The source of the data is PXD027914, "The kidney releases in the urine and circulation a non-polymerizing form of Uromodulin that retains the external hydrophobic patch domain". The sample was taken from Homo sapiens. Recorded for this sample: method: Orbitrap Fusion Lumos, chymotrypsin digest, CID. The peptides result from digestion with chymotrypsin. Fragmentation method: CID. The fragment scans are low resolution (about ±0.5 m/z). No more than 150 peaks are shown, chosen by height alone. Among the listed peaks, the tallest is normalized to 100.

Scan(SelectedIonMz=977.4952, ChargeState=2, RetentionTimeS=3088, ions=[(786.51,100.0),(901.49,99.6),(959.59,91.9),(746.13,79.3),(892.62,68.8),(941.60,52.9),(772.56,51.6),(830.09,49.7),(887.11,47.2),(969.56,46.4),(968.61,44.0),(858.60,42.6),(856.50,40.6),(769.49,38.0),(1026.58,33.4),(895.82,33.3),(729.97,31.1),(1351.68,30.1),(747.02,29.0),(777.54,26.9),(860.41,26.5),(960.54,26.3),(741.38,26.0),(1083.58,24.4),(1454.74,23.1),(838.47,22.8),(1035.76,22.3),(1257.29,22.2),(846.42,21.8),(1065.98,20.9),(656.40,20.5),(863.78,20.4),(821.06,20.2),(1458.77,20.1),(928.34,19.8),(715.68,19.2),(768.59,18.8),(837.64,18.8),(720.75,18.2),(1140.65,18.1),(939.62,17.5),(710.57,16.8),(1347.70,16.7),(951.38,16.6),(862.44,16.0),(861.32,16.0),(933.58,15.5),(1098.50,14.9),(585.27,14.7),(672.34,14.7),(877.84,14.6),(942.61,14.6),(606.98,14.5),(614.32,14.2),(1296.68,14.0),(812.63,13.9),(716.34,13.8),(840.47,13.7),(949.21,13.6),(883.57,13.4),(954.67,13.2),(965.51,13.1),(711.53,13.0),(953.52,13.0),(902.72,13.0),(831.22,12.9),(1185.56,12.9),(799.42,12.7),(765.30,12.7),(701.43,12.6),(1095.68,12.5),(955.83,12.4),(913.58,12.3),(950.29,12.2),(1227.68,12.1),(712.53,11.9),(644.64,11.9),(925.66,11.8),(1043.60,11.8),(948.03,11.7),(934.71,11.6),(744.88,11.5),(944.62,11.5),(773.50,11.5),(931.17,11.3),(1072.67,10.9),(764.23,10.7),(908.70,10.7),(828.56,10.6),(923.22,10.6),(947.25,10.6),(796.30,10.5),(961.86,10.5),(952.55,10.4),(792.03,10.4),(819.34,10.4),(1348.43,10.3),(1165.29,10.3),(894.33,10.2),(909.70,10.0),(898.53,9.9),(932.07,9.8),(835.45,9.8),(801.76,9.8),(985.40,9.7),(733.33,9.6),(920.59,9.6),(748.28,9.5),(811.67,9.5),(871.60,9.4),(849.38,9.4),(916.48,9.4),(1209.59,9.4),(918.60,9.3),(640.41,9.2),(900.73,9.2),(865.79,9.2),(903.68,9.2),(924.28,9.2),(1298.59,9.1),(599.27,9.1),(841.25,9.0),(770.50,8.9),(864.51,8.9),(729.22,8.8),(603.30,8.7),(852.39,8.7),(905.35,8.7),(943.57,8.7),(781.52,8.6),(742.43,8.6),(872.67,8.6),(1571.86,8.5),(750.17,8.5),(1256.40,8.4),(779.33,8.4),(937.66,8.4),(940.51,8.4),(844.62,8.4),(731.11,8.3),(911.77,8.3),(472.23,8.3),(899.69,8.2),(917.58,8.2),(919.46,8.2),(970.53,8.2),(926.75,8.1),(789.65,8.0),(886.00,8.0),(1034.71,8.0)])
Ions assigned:
928.34 → y10
985.40 → y11 +G
1098.50 → y12 +I
1185.56 → y13 +S
1298.59 → y14 +I
1454.74 → y15 +R
892.62 → y19²⁺
656.40 → b7
769.49 → b8 +I
856.50 → b9 +S
969.56 → b10 +I
1026.58 → b11 +G
1083.58 → b12 +G
1140.65 → b13 +G
1227.68 → b14 +S
1458.77 → b16 +C[Carbamidomethyl]A
729.97 → b16²⁺
1571.86 → b17 +I
786.51 → b17²⁺
830.09 → b18²⁺ +S
858.60 → b19²⁺ +G
887.11 → b20²⁺ +G
796.30 → y8-H2O
838.47 → b9-H2O
472.23 → a6
968.61 → p-H2O²⁺
770.50 → b8 isotope
970.53 → b10 isotope
Candidates:
- GLGGSKRISIGGGSC[Carbamidomethyl]AISGGY - 0.99
Modified residues: carbamidomethylation on C15 | Elemental formula: C81H136N26O28S | Monoisotopic mass: 1952.9738 Da | Matched intensity: 30% | Neutral mass: 1952.976 Da